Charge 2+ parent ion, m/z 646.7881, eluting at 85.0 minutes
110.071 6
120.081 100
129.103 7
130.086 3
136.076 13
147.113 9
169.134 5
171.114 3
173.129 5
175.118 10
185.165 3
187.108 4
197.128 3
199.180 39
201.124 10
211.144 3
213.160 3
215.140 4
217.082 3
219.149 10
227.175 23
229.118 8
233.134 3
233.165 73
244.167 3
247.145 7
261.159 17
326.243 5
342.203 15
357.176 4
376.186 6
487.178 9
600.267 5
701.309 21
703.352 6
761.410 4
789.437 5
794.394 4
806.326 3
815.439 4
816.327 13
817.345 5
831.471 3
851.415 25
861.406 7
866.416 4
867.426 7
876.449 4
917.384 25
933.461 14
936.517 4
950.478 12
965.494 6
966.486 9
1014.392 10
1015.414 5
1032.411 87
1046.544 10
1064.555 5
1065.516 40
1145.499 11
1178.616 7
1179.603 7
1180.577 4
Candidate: FLDTDTIC[+45.9877]YR [confident, 99%]
Formula: C56H85N13O18S2 | Calculated mass: 1291.5577 Da | Precursor error: +3.1 ppm | Protein match: ATP synthase mitochondrial F1 complex assembly factor 2 (Atpaf2, A0ABK0LH14) | Protein positions: 270-279 | Measured neutral mass: 1291.562 Da | Residues whose order the peaks leave open: T4-D5, C8-Y9
Fragment ions: 120.081 immonium F | 1032.411 y8 | 233.165 a2 | 917.384 y7 | 701.309 y5 | 261.159 b2 | 136.076 immonium Y | 1145.499 y9 | 201.124 internal-LD-CO | 175.118 y1 | 1014.392 y8-H2O | 487.178 y3 | 229.118 internal-LD | 376.186 b3 | 600.267 y4 | 215.140 internal-TI | 197.128 internal-TI-H2O | 217.082 internal-DT

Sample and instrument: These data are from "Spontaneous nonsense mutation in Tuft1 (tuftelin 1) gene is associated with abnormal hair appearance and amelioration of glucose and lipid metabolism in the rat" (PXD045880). organism=Rattus norvegicus. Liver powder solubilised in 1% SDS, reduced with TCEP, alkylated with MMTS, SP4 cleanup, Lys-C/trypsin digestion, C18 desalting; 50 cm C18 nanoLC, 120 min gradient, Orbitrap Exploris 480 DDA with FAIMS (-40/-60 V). Recorded for this sample: strain: BXH6 recombinant inbred; material: liver; genotype: wild type. Enzyme used for proteolysis: trypsin. Fragmentation: HCD; instrument: Orbitrap Exploris 480.